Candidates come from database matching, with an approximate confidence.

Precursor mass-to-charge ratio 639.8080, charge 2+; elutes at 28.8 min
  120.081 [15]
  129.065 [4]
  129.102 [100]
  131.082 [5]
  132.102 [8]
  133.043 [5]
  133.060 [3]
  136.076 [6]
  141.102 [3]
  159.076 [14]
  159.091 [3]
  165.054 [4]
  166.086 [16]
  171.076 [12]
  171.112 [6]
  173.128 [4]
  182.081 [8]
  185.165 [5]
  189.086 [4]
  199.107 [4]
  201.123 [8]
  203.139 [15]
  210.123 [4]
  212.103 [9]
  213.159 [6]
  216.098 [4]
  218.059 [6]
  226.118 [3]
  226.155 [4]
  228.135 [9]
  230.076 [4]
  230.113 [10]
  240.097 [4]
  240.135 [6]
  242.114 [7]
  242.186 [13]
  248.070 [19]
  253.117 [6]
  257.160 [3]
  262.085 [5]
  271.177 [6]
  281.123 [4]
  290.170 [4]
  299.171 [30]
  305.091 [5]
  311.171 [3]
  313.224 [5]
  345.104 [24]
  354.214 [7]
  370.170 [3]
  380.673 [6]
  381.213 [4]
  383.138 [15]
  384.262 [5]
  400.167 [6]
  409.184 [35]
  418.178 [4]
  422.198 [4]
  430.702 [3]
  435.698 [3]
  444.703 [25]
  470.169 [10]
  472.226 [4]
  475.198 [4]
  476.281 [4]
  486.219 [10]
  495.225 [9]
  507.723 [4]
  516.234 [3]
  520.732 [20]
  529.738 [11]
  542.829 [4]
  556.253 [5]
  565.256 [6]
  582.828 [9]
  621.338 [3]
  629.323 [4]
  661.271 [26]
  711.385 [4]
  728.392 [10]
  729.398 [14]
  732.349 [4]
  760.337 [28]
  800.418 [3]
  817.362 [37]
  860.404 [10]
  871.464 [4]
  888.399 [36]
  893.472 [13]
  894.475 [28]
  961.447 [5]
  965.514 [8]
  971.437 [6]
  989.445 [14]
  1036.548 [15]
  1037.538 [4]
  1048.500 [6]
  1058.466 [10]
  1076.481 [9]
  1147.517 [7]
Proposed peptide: RC[Carbamidomethyl]TGGEVGATSAL 0.99
PTMs: carbamidomethylation on C2
Formula: C50H87N17O20S
Theoretical neutral mass: 1277.6034 Da
Error: -1.5 ppm
Intensity explained: 36%
Bonds covered: 7 of 12
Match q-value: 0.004
Species: Homo sapiens
Peak identities:
mz,ion
132.102,y(1)
133.043,immonium C(cam)
203.139,y(2)
212.103,int. GAT-H2O
216.098,int. TGG
228.135,int. VGA
230.113,int. GAT
290.170,y(3)
380.673,b(7)++
409.184,b(8)++
435.698,b(9)-H2O++
444.703,b(9)++
486.219,b(10)-H2O++
495.225,b(10)++
529.738,b(11)-H2O++
565.256,b(12)-H2O++
661.271,b(6)
732.349,a(7)
760.337,b(7)
817.362,b(8)
860.404,a(9)
888.399,b(9)
961.447,a(10)
971.437,b(10)-H2O
989.445,b(10)
1058.466,b(11)-H2O
1076.481,b(11)
1147.517,b(12)

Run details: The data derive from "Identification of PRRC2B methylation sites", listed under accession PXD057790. The sample material stems from Homo sapiens. The study asks whether arginines in the RG-rich regions of the human RNA-binding protein PRRC2B are methylated. HA-tagged PRRC2B was immunoprecipitated from transfected HEK 293T cells, digested with chymotrypsin and analysed by LC-MS/MS to map methylated arginines. Anti-HA immunoprecipitation from HEK 293T cells; S-trap digestion with chymotrypsin, reduction and alkylation, Oasis HLB cleanup; nanoAcquity nanoLC on Q Exactive Plus, DDA Top10; Proteome Discoverer search for arginine methylation. Conditions of this sample: strain: HEK 293T; extract: chymotrypsin digest. The enzyme used for digestion was chymotrypsin. Acquired with HCD fragmentation.